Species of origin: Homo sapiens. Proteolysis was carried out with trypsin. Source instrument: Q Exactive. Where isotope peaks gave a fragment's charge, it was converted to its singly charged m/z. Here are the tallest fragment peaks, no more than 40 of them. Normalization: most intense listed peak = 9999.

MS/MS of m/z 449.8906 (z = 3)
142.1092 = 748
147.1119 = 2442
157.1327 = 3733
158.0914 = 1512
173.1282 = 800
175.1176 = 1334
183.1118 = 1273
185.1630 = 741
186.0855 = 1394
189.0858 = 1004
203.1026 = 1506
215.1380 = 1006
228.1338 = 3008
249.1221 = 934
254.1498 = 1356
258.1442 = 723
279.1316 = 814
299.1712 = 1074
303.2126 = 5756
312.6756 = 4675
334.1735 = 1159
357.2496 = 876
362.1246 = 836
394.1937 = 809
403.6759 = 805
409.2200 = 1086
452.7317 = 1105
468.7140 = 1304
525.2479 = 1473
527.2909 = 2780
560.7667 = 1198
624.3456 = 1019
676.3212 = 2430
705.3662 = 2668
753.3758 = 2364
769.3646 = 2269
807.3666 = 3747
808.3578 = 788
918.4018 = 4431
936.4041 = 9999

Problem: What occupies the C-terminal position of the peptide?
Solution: R, that is, arginine.

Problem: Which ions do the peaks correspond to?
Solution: y7 at 936.40 | y2 at 303.21 | y7-H2O at 918.40 | y6 at 807.37 | b2 at 228.13 | y5 at 676.32 | y1-NH3 at 158.09 | y8 2+ at 525.25 | int(NA) at 186.09 | y1 at 175.12 | y7 2+ at 468.71 | y9 2+ at 560.77 | b3 at 299.17

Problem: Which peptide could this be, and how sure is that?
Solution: INAIEMEEDKR 0.99

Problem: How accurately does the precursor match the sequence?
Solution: Error in ppm: 0.0 (calculated m/z 449.8906).

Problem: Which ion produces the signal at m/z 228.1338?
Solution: m/z 228.1338 is labelled b2, which refers to the first 2 residues (IN), charge 1+.

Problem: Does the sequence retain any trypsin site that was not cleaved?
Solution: 1, located after K10.